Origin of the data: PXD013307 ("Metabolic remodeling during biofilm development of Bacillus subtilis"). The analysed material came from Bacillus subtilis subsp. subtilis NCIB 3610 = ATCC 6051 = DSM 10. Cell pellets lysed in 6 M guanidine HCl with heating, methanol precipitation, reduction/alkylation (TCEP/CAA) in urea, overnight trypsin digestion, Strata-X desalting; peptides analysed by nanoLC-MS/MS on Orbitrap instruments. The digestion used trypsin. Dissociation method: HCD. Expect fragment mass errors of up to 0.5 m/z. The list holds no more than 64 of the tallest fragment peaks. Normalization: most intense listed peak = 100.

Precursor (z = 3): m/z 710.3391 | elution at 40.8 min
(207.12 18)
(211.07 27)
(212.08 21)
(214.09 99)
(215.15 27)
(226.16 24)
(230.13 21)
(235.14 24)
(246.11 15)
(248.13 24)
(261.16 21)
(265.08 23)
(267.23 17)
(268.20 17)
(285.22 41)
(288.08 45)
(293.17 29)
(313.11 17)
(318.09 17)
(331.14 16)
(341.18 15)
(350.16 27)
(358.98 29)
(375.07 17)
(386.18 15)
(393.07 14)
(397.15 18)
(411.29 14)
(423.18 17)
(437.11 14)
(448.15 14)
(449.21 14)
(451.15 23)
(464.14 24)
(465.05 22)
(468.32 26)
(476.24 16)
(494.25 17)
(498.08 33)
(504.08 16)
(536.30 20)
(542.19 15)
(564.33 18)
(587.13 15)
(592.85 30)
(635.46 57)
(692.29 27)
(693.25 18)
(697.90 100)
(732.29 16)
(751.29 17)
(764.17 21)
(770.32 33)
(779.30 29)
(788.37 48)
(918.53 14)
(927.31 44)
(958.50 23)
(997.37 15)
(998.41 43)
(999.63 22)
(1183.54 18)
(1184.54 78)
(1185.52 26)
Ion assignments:
697.90	y11^2+
214.09	b2
1184.54	y9
635.46	y5
927.31	y7
998.41	y8
285.22	b3
498.08	y4
592.85	y9^2+ or b11-H2O^2+
779.30	y12^2+
1185.52	y9 iso1
464.14	y7^2+ or b9-H2O^2+
248.13	y2
958.50	y16^2+
764.17	y6
230.13	y2-H2O
268.20	b3-NH3
318.09	y5^2+
386.18	b4
411.29	y3
Peptide candidates: {"NVATGEYPIWAYQ[Deamidated]HSYTK": 0.98}
Modified residues: deamidation on Q13; Theoretical neutral mass: 2127.9902 Da; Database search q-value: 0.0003; Neutral mass: 2127.995 Da; Order taken from the database: N1-V2, G5-E6, P8-I9, T17-K18